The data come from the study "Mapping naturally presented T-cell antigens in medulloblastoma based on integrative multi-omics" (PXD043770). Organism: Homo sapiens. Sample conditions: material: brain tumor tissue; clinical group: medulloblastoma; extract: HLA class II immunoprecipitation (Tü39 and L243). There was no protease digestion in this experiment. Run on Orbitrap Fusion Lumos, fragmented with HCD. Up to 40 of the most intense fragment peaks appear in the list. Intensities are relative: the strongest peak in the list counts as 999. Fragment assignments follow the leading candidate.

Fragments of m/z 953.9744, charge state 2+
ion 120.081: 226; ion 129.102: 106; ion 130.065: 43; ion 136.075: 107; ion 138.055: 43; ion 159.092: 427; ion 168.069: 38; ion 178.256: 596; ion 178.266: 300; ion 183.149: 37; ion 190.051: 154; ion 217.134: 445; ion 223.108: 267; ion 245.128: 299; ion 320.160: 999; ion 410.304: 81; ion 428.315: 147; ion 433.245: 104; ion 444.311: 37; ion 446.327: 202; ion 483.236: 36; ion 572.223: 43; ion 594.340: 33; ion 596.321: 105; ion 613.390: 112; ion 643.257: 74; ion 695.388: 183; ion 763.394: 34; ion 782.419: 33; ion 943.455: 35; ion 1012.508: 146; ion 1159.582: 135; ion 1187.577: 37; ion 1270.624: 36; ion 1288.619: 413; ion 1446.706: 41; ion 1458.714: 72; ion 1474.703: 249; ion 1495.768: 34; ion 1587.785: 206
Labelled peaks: y2 223.11, y3 320.16, y4 433.25, b4 483.24, b5 596.32, b6 695.39, b7 782.42, b9 1012.51, b10 1159.58, b11 1288.62, b12 1474.70, b13 1587.79, a12 1446.71, int PF-CO 217.13, int PF 245.13, int PFHLV 594.34, immonium F 120.08, immonium W 159.09
Best candidate: TPFHLVSTEFEWLPFG
Certainty: confident
Modified residues: none
Formula: C94H127N19O24
Monoisotopic mass: 1905.9301 Da
Cleavages seen: 10 of 15
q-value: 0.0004
From protein: Endosialin (CD248, Q9HCU0)
Location: 181-196
Residues whose order the peaks leave open: T1-H4, T8-E9, F15-G16